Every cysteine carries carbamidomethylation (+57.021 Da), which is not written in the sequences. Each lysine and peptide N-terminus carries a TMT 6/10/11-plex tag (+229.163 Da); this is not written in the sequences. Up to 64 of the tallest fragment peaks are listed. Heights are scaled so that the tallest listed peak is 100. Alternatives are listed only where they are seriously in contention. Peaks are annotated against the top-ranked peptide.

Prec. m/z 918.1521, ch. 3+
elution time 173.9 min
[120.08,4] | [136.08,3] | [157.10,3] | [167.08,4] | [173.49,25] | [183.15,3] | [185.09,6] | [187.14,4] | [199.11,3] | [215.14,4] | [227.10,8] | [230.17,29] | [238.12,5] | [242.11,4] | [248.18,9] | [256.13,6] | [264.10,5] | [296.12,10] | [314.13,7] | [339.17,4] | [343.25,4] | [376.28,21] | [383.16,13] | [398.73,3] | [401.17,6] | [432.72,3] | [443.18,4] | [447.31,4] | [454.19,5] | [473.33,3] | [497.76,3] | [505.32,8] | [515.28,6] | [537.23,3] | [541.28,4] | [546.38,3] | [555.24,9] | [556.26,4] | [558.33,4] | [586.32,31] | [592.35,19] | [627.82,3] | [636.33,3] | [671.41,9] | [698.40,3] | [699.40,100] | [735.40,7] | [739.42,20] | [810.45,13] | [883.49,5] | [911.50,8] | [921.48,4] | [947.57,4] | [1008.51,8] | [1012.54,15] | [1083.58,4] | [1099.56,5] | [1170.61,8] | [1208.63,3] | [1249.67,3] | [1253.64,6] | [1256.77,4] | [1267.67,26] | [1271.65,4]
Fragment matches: [(376.28, "y_1 +K"), (505.32, "y_2 +E"), (592.35, "y_3 +S"), (739.42, "y_4 +F"), (810.45, "y_5 +A"), (911.50, "y_6 +T"), (1083.58, "y_8 +AT"), (1267.67, "y_10 +PS"), (515.28, "b_3 +GPM"), (586.32, "b_4 +A"), (699.40, "b_5 +L"), (883.49, "b_7 +PS"), (1012.54, "b_8 +E"), (1099.56, "b_9 +S"), (1170.61, "b_10 +A"), (1271.65, "b_11 +T"), (1249.67, "y_10-H2O"), (1253.64, "b_11-H2O"), (558.33, "a_4"), (671.41, "a_5"), (157.10, "internal PS-CO"), (167.08, "internal PS-H2O"), (185.09, "internal PS"), (187.14, "internal TL-CO"), (199.11, "internal TP"), (215.14, "internal TL"), (238.12, "internal PSA-H2O"), (256.13, "internal PSA"), (296.12, "internal PSE-H2O"), (314.13, "internal PSE"), (401.17, "internal PSES"), (120.08, "imm(F)"), (230.17, "intact tag")]
ID: GPMALPSESATLTPSATTAFSEK (99%)
Modifications: only the fixed ones | Molecular formula: C115[13C]8H200N26[15N]2O40S | Error: -2.2 ppm | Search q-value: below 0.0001 | Stretches of unproven order: G1-M3, P6-S7, L12-T13, P14-S15, A16-T17

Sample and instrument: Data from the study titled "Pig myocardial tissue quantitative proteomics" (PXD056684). The specimen is from Sus scrofa domesticus. Conditions of this sample: strain: Large White; material: myocardial tissue. For digestion, trypsin was used. Spectra were acquired by HCD fragmentation; the instrument was Orbitrap Fusion.